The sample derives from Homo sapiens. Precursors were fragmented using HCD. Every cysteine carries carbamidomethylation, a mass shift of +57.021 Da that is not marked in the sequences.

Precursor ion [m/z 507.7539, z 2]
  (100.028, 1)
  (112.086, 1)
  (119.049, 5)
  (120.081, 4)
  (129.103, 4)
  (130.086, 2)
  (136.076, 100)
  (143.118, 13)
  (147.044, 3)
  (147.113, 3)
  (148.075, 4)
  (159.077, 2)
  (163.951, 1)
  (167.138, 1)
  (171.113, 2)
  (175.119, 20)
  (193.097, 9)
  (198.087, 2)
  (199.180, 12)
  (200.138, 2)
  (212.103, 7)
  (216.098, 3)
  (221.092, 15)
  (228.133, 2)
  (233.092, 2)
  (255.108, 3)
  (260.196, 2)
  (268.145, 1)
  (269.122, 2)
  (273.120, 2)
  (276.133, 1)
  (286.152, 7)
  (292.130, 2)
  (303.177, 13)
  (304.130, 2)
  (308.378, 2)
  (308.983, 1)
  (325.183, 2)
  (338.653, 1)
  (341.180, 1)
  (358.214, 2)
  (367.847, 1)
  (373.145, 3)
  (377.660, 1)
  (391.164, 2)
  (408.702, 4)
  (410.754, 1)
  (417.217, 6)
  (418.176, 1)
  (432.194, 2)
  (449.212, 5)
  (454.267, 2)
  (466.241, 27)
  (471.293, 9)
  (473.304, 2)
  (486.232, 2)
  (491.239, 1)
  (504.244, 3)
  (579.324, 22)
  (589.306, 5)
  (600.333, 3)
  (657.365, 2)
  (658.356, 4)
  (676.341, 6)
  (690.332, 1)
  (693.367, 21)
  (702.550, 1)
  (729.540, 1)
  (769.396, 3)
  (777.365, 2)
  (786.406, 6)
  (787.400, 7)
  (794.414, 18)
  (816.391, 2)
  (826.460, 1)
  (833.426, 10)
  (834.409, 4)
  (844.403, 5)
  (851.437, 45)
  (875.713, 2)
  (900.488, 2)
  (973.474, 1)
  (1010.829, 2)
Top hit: YGTNLYQR - 0.99
Protein match: Kappa-casein (CSN3, P07498); Residues whose order the peaks leave open: none
Identified fragments:
| m/z | ion |
|---|---|
| 136.076 | imm Y |
| 851.437 | y7 |
| 466.241 | y3 |
| 579.324 | y4 |
| 693.367 | y5 |
| 175.119 | y1 |
| 794.414 | y6 |
| 221.092 | b2 |
| 303.177 | y2 |
| 833.426 | y7-18 |
| 193.097 | a2 |
| 286.152 | y2-17 |
| 676.341 | y5-17 |
| 417.217 | y7-18^2 |
| 449.212 | y3-17 |
| 834.409 | y7-17 |
| 216.098 | int(TN) |
| 255.108 | int(GTN-18) |
| 292.130 | int(YQ) |
| 273.120 | int(GTN) |
| 200.138 | int(NL-28) |
| 304.130 | b3-18 |
| 159.077 | int(GT) |
| 198.087 | int(TN-18) |
| 228.133 | int(NL) |
| 112.086 | imm R-17 |
| 418.176 | b4-18 |